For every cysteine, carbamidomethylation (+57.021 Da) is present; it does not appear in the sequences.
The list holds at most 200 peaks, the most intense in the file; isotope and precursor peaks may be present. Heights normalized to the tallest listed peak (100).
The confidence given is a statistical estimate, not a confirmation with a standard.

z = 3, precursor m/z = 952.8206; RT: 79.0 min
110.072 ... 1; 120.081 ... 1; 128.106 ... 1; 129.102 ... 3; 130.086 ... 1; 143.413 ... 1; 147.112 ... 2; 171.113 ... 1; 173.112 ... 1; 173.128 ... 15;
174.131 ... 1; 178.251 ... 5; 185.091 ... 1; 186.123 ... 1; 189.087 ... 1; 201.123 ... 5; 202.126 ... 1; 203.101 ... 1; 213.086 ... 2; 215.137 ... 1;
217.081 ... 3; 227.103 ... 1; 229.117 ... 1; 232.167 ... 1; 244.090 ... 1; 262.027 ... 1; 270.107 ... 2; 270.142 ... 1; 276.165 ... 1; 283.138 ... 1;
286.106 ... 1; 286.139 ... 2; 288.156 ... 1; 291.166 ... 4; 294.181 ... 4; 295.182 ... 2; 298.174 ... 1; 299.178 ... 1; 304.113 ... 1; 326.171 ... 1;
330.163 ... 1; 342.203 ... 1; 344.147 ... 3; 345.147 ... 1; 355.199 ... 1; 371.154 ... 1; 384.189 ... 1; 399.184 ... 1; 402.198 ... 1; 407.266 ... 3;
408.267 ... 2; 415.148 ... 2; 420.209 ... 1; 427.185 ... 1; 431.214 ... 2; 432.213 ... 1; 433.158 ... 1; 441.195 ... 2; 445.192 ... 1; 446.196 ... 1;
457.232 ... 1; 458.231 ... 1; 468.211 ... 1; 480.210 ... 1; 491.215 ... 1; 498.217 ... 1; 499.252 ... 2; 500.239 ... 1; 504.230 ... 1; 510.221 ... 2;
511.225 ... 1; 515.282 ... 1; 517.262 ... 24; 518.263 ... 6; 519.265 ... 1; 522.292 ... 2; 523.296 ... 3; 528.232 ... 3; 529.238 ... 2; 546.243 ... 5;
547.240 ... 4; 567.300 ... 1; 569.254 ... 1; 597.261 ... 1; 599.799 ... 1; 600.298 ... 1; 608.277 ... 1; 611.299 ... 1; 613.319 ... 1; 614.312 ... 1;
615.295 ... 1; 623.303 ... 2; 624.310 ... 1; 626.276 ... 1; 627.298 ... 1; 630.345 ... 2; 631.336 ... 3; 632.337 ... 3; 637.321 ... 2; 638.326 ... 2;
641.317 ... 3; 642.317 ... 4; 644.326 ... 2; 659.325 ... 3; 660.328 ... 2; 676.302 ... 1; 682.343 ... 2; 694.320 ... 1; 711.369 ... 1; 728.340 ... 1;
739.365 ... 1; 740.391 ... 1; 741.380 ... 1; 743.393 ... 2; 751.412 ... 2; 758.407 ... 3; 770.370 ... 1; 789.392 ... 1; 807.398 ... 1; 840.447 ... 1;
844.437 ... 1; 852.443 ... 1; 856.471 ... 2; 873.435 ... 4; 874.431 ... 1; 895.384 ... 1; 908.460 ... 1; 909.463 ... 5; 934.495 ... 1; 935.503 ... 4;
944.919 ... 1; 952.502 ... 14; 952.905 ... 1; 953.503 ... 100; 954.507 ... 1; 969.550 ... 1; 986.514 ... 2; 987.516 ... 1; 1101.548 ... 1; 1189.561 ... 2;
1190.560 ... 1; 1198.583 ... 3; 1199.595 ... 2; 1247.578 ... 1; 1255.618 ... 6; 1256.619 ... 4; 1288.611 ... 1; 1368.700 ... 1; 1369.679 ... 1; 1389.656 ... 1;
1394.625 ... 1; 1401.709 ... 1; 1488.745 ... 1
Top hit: TVSESEITDGKIEVIGPDIDQIPEGSK 98%
Molecular formula: C122H202N30O48 | Theoretical neutral mass: 2855.4288 Da | Error: +3.9 ppm | Matched intensity: 36% | Cleavages seen: 15 of 26 | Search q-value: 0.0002
Annotated peaks:
ion	m/z
y5	517.262
a2	173.128
y12	1255.618
y5 M+1	518.263
b2	201.123
y3	291.166
y12 M+1	1256.619
y8	873.435
y11	1198.583
SE internal	217.081
y1-18	129.102
DID internal	344.147
y7	758.407
GPD internal	270.107
y5-18	499.252
y9	986.514
y6	630.345
y11 M+1	1199.595
PD internal	213.086
SEIT internal	431.214
y1	147.112
PDID internal	441.195
PDIDQI internal	682.343
EV internal	229.117
SESE internal	433.158
PDIDQ internal	569.254
y11^2 M+1	600.298
b7-18	728.340
b3-18	270.142
y10	1101.548
y4-18	402.198
y26-17^2	1369.679
SES internal	304.113
y7-17	741.380
PD-28 internal	185.091
y11^2	599.799
b3	288.156
y13	1368.700
y9 M+1	987.516
DID internal M+1	345.147
b4-18	399.184
SEIT internal M+1	432.213
y8 M+1	874.431
y4	420.209
IT internal	215.137
b14	1488.745
PEGS internal	371.154
PDI internal	326.171
y7-18	740.391
y5 M+2	519.265
IEV internal	342.203
GK internal	186.123
y1-17	130.086
y5-17	500.239
b5	504.230
b2 M+1	202.126
y6-17	613.319
SE-28 internal	189.087
a2 M+1	174.131
IG internal	171.113
PE internal	227.103

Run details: Organism: Moorella thermoacetica ATCC 39073. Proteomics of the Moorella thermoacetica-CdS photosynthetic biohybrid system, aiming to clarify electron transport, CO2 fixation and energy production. Sample conditions: strain: ATCC 39073. Proteolysis: trypsin. Fragmentation was carried out by HCD, with Orbitrap Fusion Lumos as the instrument.